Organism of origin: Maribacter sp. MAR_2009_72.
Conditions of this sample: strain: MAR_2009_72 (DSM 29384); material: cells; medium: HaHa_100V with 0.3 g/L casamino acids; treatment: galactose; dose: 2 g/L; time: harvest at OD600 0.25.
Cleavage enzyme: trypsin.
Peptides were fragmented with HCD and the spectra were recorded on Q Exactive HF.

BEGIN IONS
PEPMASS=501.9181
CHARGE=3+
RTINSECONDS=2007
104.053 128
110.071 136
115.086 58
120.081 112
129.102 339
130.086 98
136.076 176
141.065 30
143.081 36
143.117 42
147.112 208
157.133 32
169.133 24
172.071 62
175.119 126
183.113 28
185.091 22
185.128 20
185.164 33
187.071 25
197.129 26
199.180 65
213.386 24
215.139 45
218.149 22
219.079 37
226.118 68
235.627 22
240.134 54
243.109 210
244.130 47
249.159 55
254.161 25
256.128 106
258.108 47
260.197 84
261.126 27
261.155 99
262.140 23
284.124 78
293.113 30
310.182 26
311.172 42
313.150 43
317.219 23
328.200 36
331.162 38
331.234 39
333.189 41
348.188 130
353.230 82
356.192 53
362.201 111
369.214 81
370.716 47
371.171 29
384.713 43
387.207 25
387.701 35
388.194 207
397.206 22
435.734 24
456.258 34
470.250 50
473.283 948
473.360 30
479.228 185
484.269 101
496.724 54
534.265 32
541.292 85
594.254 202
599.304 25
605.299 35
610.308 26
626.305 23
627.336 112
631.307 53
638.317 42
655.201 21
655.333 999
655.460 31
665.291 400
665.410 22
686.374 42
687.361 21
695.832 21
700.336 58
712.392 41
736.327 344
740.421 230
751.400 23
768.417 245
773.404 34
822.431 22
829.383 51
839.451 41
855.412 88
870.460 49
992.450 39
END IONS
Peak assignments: 147.112 y1 | 261.155 y2 | 348.188 y3 | 479.228 y4 | 594.254 y5 | 665.291 y6 | 736.327 y7 | 254.161 b2 | 353.230 b3 | 484.269 b4 | 541.292 b5 | 655.333 b6 | 768.417 b7 | 384.713 b7^2 | 839.451 b8 | 129.102 y1-H2O | 130.086 y1-NH3 | 244.130 y2-NH3 | 331.162 y3-NH3 | 822.431 b8-NH3 | 627.336 a6 | 740.421 a7 | 115.086 int. AA-CO | 143.081 int. AA | 157.133 int. IA-CO | 169.133 int. PV-CO | 172.071 int. GN | 185.128 int. IA | 187.071 int. AD | 197.129 int. PV | 219.079 int. MS | 258.108 int. AAD | 356.192 int. GNIA | 104.053 Imm-M
Top hit: RPVMGNIAADMSNK
Confidence: almost certain
Elemental formula: C61H106N20O20S2; Calculated monoisotopic mass: 1502.7334 Da; Share of listed intensity explained: 52%; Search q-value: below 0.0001; Precursor neutral mass: 1502.732 Da; Order taken from the database: R1-P2